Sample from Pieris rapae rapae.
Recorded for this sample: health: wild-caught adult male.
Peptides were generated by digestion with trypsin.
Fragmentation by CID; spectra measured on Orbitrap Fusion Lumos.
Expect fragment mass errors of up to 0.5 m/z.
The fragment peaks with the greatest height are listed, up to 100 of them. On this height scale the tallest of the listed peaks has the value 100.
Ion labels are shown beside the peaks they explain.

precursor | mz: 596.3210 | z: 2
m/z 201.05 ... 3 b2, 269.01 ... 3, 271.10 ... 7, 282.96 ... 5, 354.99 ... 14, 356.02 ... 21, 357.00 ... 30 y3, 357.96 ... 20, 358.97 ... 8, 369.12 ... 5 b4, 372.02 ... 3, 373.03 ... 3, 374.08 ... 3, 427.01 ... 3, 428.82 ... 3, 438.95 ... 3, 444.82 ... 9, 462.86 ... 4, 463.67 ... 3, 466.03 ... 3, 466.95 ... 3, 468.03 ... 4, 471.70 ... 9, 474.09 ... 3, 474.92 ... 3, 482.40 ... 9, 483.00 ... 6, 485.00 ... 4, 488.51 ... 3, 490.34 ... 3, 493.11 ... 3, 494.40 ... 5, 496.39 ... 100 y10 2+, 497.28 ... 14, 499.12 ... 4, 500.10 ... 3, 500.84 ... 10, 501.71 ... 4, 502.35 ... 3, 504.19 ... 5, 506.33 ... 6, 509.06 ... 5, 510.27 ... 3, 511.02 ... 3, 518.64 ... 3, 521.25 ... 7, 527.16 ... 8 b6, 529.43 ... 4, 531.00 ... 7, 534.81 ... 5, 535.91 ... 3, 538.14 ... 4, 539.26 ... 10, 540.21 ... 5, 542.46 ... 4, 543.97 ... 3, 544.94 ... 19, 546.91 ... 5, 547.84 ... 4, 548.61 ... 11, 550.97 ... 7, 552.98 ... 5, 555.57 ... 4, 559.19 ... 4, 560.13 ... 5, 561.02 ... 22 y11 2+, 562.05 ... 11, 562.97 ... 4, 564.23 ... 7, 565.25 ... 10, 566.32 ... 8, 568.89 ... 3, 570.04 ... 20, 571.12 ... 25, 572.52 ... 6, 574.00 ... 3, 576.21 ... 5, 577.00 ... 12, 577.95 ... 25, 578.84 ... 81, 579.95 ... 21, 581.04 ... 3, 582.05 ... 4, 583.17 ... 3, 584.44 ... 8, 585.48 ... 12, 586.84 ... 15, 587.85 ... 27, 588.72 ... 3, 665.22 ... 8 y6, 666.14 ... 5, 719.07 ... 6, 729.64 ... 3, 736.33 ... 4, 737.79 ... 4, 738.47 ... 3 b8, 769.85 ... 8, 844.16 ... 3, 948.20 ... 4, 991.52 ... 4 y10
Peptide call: AEPASAPNPLPK 0.98
Error: -1.8 ppm; Explained intensity: 21%; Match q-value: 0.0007; Neutral mass: 1190.627 Da; Residues whose order the peaks leave open: P3-A4, S5-A6, P7-N8, L10-K12